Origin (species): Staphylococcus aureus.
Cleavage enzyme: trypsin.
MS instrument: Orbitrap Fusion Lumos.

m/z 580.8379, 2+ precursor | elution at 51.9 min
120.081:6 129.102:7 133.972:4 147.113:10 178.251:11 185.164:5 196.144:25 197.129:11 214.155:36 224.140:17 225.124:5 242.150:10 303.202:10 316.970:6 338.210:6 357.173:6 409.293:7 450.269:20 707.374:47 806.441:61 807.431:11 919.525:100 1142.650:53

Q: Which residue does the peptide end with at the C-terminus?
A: Lysine, K.

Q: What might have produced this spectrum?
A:
  QIIVEQFGVK (very strong)

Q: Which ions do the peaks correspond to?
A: 919.525 y8; 806.441 y7; 707.374 y6; 214.155 a2; 450.269 y4; 224.140 b2-H2O; 147.113 y1; 303.202 y3; 242.150 b2; 129.102 y1-H2O; 120.081 imm(F); 338.210 b3-NH3; 225.124 b2-NH3

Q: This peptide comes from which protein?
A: Adenylate cyclase (TMSFP482_08930, A0A5S9I3R0), residues 102 to 111 (shared; other genes: 1).

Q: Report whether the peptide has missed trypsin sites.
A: Zero missed sites.

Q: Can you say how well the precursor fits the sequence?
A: Against the calculated m/z of 580.8373, the error is +1.0 ppm.

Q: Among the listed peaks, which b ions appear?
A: b2.